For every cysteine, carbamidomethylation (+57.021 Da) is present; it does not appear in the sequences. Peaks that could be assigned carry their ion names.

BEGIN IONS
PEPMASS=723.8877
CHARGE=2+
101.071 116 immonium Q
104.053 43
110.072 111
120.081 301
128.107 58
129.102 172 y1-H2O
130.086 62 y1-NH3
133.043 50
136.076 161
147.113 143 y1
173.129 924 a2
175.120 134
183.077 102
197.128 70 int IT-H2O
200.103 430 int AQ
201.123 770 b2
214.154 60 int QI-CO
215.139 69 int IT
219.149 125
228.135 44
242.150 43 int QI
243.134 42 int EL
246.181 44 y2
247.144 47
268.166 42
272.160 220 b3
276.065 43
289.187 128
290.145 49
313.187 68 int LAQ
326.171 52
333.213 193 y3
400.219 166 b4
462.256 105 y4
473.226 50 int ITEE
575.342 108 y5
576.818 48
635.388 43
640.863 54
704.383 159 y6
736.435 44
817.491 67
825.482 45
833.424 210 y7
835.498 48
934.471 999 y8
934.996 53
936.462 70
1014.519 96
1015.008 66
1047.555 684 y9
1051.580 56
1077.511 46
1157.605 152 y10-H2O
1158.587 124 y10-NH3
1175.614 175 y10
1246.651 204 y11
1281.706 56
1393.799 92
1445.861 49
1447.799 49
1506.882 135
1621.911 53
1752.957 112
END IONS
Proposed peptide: SLAQITEELESVK
Posterior probability: 99%
Runners-up: none close
PTMs: none
Chemical formula: C62H107N15O24
Calculated monoisotopic mass: 1445.7613 Da
Precursor error: -0.3 ppm
Bonds covered: 11 of 12
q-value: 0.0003
From protein: Intraflagellar transport protein 57 homolog (NEMVEDRAFT_v1g232450, A7RYI7)
Residues: 305-317
Taxon: Nematostella vectensis
Measured neutral mass: 1445.761 Da
Order taken from the database: S1-L2

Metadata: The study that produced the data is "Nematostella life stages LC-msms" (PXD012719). Organism: Nematostella vectensis. The protein sample was treated with trypsin for digestion. Which instrument? Q Exactive. Multiply charged fragments may be listed at their singly charged m/z, since the data were charge-deconvoluted.